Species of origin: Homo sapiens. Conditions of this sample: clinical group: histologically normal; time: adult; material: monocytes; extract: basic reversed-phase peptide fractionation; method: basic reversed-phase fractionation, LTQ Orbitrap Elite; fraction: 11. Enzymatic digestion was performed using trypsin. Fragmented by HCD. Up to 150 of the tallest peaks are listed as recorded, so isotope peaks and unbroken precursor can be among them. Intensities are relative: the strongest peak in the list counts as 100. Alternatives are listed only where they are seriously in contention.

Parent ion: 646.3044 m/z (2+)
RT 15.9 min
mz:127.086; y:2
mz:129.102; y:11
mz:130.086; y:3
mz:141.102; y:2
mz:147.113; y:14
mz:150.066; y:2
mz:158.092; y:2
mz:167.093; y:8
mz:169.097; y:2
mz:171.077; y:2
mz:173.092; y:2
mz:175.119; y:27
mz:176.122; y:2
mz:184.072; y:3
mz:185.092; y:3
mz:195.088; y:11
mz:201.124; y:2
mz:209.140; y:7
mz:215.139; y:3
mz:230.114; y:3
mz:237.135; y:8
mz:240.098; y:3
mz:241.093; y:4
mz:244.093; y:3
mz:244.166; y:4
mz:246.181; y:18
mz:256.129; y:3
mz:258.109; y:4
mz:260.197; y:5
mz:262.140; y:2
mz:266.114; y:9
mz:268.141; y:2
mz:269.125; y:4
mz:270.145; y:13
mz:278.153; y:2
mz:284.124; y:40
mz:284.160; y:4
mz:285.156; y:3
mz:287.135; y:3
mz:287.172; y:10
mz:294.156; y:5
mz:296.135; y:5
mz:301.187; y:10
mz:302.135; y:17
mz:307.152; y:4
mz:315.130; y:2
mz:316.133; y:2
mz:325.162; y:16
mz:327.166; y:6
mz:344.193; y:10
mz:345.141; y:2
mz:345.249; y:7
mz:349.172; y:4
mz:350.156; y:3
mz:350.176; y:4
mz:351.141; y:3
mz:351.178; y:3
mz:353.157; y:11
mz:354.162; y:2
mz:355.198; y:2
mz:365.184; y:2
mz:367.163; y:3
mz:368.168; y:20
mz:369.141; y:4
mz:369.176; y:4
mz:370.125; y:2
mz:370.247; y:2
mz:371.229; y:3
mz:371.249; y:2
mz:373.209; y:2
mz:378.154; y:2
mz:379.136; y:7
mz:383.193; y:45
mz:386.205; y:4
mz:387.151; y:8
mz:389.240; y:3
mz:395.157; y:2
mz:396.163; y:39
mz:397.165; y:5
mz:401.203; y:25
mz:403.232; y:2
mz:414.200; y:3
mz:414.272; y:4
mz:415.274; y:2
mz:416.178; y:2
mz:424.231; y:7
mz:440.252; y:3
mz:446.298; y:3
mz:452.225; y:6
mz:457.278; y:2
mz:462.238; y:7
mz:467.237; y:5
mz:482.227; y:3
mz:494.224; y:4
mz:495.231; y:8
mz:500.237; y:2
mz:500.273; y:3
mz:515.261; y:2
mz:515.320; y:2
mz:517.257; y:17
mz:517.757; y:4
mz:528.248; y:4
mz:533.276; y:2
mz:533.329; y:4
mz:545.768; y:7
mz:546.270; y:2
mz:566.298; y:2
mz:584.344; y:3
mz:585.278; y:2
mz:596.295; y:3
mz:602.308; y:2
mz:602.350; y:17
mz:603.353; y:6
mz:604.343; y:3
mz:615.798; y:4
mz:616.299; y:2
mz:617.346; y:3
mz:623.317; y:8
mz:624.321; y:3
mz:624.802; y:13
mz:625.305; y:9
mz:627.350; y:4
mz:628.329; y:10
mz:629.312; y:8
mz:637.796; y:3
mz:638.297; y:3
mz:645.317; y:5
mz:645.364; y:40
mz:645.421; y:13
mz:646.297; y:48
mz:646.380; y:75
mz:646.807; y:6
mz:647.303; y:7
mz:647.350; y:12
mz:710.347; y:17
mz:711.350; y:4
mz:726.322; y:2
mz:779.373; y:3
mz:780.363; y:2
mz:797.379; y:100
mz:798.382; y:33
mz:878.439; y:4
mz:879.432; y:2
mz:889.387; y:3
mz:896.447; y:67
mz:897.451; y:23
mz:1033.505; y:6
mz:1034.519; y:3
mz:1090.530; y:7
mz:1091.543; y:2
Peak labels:
175.119  y1+
403.232  y3+
566.298  y4+
623.317  y5+
710.347  y6+
797.379  y7+
896.447  y8+
1033.505  y9+
517.257  y9++
1090.530  y10+
545.768  y10++
596.295  y11++
396.163  b4+
495.231  b5+
726.322  b8+
889.387  b9+
158.092  y1-NH3+
287.135  y2-NH3+
386.205  y3-NH3+
779.373  y7-H2O+
878.439  y8-H2O+
184.072  b2-H2O+
241.093  b3-H2O+
378.154  b4-H2O+
368.168  a4+
467.237  a5+
637.796  precursor-NH3++
294.156  int. GHV
296.135  int. TGH
395.157  int. SSGY
176.122  y1+ 13C
397.165  b4+ 13C
517.757  y9++ 13C
546.270  y10++ 13C
624.321  y5+ 13C
638.297  precursor-NH3++ 13C
711.350  y6+ 13C
798.382  y7+ 13C
897.451  y8+ 13C
Best candidate: (carb)-GTGHVSSGYVER [0.99]
Mods: carbamylation on the N-terminus
Chemical formula: C53H82N18O20
Precursor mass error: -0.8 ppm
Share of listed intensity explained: 37%
Cleavages seen: 10 of 11
Organism: Homo sapiens
Stretches of unproven order: V10-E11